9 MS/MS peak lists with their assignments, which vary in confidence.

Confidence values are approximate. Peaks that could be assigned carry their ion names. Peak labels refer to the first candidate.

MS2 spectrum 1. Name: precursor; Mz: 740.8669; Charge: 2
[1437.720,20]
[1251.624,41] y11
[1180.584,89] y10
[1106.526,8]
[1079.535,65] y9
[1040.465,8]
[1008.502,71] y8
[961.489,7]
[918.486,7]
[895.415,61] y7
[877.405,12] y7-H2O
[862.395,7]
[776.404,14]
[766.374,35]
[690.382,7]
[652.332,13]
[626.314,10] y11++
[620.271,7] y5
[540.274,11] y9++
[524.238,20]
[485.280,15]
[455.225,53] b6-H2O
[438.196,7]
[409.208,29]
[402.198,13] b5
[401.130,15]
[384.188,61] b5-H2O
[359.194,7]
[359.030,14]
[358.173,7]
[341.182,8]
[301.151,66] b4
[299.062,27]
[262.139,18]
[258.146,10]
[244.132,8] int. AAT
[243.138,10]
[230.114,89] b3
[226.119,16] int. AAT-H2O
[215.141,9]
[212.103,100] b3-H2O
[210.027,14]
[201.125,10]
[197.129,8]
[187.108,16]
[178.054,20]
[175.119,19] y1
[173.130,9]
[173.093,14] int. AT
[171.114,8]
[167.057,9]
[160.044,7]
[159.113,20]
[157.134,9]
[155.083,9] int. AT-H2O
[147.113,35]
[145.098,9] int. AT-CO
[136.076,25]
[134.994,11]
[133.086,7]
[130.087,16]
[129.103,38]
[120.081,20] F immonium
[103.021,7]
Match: TGAATAIFQDGSWR (possible, 45%) / TGATAAIFQDGSWR (unlikely, 30%)

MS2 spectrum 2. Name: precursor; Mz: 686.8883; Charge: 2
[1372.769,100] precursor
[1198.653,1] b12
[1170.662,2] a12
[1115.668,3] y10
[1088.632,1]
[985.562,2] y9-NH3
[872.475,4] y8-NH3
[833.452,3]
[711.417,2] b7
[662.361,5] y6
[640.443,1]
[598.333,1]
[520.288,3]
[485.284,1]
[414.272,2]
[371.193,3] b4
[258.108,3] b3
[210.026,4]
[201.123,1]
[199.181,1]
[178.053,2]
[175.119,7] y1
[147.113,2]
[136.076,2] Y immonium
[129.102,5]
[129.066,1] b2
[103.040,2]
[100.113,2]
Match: AGELIARPGAYVR (probable, 90%)
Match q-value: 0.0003

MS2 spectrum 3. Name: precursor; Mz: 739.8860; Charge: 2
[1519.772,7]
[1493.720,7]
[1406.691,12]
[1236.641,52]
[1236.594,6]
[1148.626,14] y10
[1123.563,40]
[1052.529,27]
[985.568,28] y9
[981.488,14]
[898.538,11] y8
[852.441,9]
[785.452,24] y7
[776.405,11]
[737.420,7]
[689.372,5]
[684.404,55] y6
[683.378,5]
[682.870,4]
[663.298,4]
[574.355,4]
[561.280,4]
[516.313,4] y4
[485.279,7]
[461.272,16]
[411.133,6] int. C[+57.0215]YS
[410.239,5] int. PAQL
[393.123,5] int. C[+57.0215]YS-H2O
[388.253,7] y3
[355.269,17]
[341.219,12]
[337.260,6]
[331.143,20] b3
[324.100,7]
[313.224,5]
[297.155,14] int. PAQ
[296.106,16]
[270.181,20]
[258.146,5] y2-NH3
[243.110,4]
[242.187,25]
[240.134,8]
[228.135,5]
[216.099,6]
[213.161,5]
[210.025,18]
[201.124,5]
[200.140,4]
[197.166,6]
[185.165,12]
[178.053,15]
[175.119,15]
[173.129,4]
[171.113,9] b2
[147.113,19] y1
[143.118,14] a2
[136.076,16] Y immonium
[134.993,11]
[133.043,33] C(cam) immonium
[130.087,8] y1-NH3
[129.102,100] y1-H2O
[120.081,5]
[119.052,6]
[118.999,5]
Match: GIC[+57.0215]YSLTPAQLQK (confident, 99%)
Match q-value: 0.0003

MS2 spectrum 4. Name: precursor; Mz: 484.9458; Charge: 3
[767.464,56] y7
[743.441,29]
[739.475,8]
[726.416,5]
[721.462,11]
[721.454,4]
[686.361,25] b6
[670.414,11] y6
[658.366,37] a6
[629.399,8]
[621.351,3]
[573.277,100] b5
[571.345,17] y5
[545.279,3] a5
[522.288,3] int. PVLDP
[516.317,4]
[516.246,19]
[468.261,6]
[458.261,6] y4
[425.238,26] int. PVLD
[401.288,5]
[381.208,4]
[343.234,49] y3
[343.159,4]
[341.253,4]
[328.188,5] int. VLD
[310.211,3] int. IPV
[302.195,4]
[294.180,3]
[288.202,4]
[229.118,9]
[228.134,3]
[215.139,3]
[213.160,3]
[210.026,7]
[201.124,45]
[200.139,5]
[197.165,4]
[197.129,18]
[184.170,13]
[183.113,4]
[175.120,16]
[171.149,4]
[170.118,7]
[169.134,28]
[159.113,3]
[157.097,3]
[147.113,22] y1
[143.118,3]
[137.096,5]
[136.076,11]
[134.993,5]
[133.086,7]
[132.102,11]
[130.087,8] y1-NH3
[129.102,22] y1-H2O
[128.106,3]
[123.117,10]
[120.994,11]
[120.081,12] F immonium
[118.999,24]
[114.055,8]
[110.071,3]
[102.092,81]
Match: RFPDGIPVLDPVK (confident, 99%)
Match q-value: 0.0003

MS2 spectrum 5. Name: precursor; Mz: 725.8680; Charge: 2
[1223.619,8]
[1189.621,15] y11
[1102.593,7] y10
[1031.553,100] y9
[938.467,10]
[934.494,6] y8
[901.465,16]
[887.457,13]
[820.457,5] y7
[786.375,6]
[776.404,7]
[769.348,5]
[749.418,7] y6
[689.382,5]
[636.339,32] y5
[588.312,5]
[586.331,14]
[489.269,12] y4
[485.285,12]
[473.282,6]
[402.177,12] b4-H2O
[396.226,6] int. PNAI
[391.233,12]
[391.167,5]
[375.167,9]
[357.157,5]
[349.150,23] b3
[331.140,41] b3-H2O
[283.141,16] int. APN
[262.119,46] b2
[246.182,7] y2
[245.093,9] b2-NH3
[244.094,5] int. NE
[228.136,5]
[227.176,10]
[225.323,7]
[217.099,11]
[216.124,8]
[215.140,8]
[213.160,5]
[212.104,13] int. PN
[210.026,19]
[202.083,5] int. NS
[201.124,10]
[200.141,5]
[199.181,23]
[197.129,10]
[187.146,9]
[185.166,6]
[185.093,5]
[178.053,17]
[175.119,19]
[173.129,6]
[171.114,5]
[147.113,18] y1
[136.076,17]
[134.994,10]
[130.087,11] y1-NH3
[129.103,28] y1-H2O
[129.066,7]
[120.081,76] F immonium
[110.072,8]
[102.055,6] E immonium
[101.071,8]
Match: FNSAPNAIFNEVK (confident, 99%)
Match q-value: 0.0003

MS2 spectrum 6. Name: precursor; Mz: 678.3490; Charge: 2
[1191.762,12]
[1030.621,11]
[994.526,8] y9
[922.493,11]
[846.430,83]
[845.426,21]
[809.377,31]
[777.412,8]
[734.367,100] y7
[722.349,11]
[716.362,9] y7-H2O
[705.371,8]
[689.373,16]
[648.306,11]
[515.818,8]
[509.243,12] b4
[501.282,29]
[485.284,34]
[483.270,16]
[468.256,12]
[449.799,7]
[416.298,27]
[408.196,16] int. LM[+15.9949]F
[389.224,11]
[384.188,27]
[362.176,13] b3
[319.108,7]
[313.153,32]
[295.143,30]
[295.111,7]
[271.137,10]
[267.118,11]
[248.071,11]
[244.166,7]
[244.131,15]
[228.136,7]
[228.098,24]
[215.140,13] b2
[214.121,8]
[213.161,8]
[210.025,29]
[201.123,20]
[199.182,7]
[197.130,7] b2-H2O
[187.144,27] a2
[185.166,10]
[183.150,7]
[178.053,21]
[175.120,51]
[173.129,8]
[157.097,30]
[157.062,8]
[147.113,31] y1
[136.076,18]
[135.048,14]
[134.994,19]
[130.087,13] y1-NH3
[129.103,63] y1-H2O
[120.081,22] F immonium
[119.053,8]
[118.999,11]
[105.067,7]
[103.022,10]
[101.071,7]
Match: TLM[+15.9949]FIPTSTNSK (probable, 90%)
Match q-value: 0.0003

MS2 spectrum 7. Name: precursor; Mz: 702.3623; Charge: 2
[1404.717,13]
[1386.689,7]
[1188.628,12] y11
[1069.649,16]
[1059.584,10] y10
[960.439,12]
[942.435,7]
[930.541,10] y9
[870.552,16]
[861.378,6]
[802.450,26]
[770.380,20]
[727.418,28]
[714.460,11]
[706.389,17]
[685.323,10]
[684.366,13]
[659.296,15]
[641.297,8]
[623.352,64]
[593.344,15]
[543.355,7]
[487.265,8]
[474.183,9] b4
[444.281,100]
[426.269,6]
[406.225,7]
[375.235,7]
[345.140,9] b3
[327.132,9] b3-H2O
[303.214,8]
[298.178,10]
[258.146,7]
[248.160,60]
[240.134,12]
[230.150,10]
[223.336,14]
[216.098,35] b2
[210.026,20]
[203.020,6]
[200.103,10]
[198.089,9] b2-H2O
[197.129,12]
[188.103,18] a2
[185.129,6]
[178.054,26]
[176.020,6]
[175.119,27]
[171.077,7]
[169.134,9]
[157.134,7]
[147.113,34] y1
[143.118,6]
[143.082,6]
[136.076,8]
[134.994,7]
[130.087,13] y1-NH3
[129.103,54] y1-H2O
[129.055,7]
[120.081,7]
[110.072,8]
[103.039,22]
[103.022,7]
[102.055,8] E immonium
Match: QSEEGGLWGLLSK (probable, 90%)
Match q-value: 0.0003

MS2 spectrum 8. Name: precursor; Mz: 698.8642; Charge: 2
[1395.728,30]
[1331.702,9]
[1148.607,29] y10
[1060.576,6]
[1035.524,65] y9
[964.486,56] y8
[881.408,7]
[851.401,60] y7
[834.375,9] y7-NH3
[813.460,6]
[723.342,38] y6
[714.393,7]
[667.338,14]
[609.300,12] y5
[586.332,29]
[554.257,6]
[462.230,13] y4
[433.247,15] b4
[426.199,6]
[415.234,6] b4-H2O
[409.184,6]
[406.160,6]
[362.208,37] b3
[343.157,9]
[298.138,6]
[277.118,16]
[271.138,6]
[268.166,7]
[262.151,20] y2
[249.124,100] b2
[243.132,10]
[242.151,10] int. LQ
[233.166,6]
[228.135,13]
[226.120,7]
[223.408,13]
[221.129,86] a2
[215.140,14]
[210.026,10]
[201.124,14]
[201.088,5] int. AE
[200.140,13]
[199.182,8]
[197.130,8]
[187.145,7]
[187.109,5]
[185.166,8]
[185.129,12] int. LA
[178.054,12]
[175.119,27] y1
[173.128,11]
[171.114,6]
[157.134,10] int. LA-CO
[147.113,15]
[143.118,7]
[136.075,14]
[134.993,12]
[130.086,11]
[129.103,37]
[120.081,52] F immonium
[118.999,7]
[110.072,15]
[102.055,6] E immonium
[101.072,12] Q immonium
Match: TFLALQNFAESR (confident, 99%)
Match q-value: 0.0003

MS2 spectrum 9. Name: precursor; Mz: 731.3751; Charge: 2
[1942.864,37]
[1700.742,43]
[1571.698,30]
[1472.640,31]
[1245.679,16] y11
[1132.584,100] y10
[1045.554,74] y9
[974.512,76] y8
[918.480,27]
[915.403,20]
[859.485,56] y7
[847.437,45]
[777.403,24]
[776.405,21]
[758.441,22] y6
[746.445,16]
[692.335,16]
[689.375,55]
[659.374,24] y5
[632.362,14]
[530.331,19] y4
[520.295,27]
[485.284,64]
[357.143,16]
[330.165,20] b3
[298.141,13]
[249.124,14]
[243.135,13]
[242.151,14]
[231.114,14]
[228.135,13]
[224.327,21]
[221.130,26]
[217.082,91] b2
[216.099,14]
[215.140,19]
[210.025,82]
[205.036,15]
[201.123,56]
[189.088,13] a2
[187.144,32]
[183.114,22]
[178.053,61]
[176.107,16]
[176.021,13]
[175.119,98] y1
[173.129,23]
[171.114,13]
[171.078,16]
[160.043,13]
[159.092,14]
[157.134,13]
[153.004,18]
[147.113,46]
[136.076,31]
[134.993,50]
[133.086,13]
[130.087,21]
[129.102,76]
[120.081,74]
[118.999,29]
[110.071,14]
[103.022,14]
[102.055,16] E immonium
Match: TDLSADTVELIER (confident, 99%)
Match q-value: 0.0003

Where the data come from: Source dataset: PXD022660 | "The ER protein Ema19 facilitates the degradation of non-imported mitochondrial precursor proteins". Species listed for the study: Chlamydomonas reinhardtii and Saccharomyces cerevisiae. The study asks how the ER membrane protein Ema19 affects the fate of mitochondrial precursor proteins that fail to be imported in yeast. The protein sample was treated with trypsin for digestion. For these measurements the instrument was Q Exactive HF. Fragment peaks have been charge-reduced to 1+ wherever their charge could be determined.